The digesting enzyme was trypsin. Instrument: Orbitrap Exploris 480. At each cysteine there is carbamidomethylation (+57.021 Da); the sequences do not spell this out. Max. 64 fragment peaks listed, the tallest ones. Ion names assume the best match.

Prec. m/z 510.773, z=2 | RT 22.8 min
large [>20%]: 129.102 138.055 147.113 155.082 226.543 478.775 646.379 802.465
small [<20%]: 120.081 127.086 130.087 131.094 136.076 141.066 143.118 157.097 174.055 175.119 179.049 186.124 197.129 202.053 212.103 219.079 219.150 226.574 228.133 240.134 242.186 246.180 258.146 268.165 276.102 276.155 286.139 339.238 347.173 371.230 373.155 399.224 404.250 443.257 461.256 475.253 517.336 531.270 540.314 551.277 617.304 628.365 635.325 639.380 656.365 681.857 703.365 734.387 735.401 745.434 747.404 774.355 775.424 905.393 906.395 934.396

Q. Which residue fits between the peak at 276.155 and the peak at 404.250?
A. The match is lysine (K): gap 128.095, residue mass 128.095.

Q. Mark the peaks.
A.
| m/z | ion |
|---|---|
| 129.102 | y1-H2O |
| 130.087 | y1-NH3 |
| 147.113 | y1 |
| 155.082 | b2-CH4SO |
| 212.103 | b3-CH4SO |
| 219.079 | b2 |
| 258.146 | y2-H2O |
| 276.102 | b3 |
| 276.155 | y2 |
| 286.139 | int(GVE) |
| 371.230 | int(ELK) |
| 399.224 | int(GVEL) |
| 404.250 | y3 |
| 443.257 | y8-CH4SO 2+ |
| 475.253 | y8 2+ |
| 478.775 | prec-CH4SO 2+ |
| 517.336 | y4 |
| 617.304 | b6 |
| 628.365 | y5-H2O |
| 646.379 | y5 |
| 745.434 | y6 |
| 802.465 | y7 |

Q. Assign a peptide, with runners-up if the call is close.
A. AM[Oxidation]GVELKEK, probability 0.99

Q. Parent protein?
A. glutamate formimidoyltransferase (Ferpe_1011, H9UC77), residues 215 to 223.